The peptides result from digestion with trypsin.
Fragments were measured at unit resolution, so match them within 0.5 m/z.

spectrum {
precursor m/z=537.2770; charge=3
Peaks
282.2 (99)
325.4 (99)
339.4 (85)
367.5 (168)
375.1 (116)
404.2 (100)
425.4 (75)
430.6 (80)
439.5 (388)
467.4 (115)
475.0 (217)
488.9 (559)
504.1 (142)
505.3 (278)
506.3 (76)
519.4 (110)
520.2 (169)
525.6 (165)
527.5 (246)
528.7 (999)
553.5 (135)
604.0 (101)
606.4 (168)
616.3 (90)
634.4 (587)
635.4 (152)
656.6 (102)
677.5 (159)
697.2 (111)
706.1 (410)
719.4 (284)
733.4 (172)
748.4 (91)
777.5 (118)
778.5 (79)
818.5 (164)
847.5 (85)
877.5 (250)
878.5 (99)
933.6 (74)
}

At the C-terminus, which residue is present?
K (lysine).

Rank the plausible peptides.
AQVAHAVAEVETEAGK, 0.99

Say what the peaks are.
- b7^2, 339.4
- y7^2, 367.5
- y4, 404.2
- b9^2, 439.5
- y9^2, 467.4
- b10^2, 488.9
- y5, 505.3
- y5 13C, 506.3
- b11^2, 553.5
- b12^2, 604.0
- y6-18, 616.3
- y6, 634.4
- y6 13C, 635.4
- y13^2, 656.6
- b7, 677.5
- y14^2, 706.1
- y7, 733.4
- b8, 748.4
- b9, 877.5
- b9 13C, 878.5
- y9, 933.6

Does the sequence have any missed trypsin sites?
None present.

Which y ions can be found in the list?
y4, y5, y6, y7, y9, y13 and y14.

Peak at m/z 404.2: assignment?
At m/z 404.2: y4, corresponding to the last 4 residues (EAGK), charge 1+.

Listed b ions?
b7, b8, b9, b10, b11 and b12.